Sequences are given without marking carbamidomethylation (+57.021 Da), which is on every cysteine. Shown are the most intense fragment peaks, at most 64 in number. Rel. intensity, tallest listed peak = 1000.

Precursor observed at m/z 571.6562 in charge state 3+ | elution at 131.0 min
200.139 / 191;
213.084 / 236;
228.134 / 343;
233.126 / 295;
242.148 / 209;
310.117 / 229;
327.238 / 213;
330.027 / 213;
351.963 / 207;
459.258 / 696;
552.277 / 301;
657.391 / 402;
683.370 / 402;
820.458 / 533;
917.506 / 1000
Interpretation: EQLQALIPYVLNPSK (90%)
Modified residues: none
Formula: C79H129N19O23
Error: -2.4 ppm
Matched intensity: 75%
Bond coverage: 4 of 14
Protein match: Atlastin-3 (ATL3, Q6DD88)
Explained peaks:
- 917.506: y8
- 459.258: y8++
- 820.458: y7
- 683.370: b6
- 657.391: y6
- 228.134: int LN
- 552.277: b5-H2O
- 242.148: int QL
- 200.139: int LN-CO

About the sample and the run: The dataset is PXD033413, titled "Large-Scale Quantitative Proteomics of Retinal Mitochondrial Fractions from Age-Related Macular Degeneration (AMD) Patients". Sample from Homo sapiens. The sample: material: retinal pigment epithelium, organelle-enriched fraction; clinical group: early AMD (Minnesota Grading System stage 2). The enzyme used for digestion was trypsin. The instrument was Orbitrap Fusion Lumos.